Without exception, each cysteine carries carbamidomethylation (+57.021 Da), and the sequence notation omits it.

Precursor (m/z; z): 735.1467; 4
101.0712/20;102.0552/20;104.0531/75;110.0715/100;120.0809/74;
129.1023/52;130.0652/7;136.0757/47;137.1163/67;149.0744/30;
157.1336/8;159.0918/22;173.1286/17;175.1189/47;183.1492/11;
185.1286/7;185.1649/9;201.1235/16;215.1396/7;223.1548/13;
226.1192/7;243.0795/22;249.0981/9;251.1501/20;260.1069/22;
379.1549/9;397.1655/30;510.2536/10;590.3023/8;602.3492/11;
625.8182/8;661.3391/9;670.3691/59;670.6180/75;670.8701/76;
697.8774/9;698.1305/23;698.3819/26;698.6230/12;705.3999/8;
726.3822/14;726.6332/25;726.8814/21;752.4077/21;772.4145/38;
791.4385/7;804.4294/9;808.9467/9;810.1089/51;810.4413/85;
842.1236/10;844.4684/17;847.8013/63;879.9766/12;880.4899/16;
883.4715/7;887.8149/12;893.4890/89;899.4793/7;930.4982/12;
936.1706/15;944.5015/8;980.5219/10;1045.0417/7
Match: MQHLIAREAEAAIYHLQLFEELRR (prob. 99%)
Modified residues: none
Monoisotopic mass: 2936.5443 Da
Error: +4.5 ppm
Matched intensity: 71%
Cleavages seen: 14 of 23
Source protein: Pyruvate kinase PKM (PKM, P14618)
Protein positions: 377-400
Organism: Homo sapiens
Observed mass: 2936.558 Da
Order not fixed by the main ion series: A6-A9, L16-L18, F19-R23
Interpreted peaks: [(101.0712, "immonium Q"), (102.0552, "immonium E"), (104.0531, "immonium M"), (110.0715, "immonium H"), (120.0809, "immonium F"), (136.0757, "immonium Y"), (157.1336, "internal IA-28"), (175.1189, "y(1)"), (185.1286, "internal IA"), (223.1548, "internal HL-28"), (243.0795, "b(2)-17"), (251.1501, "internal HL"), (260.1069, "b(2)"), (379.1549, "b(3)-18"), (397.1655, "b(3)"), (510.2536, "b(4)"), (590.3023, "b(10)^2"), (602.3492, "y(9)^2"), (625.8182, "b(11)^2"), (661.3391, "b(12)^2"), (670.3691, "y(22)^4"), (670.6180, "y(22)^4 13C"), (670.8701, "y(10)^2"), (752.4077, "y(11)^2"), (772.4145, "y(19)^3"), (808.9467, "y(12)^2"), (810.1089, "y(20)^3"), (810.4413, "y(20)^3 13C"), (844.4684, "y(13)^2"), (847.8013, "y(21)^3"), (879.9766, "y(14)^2"), (893.4890, "y(22)^3"), (936.1706, "y(23)^3"), (944.5015, "y(15)^2"), (1045.0417, "b(18)^2")]

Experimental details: Sample: Homo sapiens. The sample: strain: MCF-7; material: cell lysate; method: SILAC, Q Exactive; silac pair: MCF-7 vs MCF-7 control. The proteins had been digested by trypsin. Precursor fragmentation: HCD.